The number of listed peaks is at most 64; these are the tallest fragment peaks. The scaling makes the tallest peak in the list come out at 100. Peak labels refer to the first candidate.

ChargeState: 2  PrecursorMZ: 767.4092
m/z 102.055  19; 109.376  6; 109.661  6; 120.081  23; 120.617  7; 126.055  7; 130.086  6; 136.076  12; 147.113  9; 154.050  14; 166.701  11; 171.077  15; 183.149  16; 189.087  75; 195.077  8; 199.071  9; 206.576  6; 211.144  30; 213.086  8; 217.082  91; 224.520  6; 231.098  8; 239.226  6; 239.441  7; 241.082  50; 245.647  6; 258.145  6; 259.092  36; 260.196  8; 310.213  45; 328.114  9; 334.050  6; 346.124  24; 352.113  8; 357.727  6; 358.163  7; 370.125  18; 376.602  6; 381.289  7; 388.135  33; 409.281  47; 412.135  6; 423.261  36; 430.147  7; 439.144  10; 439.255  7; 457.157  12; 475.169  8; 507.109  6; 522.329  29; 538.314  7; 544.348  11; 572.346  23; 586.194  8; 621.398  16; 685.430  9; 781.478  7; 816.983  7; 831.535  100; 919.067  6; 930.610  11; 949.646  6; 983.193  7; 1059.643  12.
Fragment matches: {"Imm-E": 102.055, "y1-NH3": 130.086, "Imm-Y": 136.076, "y1": 147.113, "internal-PL-CO": 183.149, "a2": 189.087, "b2-H2O": 199.071, "internal-PL": 211.144, "b2": 217.082, "internal-EE-CO": 231.098, "internal-EE-H2O": 241.082, "internal-EE": 259.092, "y2": 260.196, "internal-VPL": 310.213, "b3-H2O": 328.114, "b3": 346.124, "internal-EEV": 358.163, "internal-EEE-H2O": 370.125, "internal-EEE": 388.135, "internal-VPLV": 409.281, "y3": 423.261, "internal-EVPL": 439.255, "b4-H2O": 457.157, "b4": 475.169, "y4": 522.329, "internal-PLVVY": 572.346, "b5-H2O": 586.194, "y5": 621.398, "internal-PLVVYL": 685.430, "y7": 831.535, "y8": 930.610, "y9": 1059.643}
Shortlist: {"SEEEEVPLVVYLK": "99%"}
Modified residues: none | Molecular formula: C70H112N14O24 | Calculated monoisotopic mass: 1532.7974 Da | Precursor mass error: +4.2 ppm | Organism: Homo sapiens | Measured neutral mass: 1532.804 Da | Residues whose order the peaks leave open: S1-E2, P7-L8

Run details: The sample under study is from Homo sapiens. Recorded for this sample: clinical group: histologically normal; time: adult; material: kidney; extract: basic reversed-phase peptide fractionation; method: basic reversed-phase fractionation, LTQ Orbitrap Velos; fraction: 09. These are HCD spectra.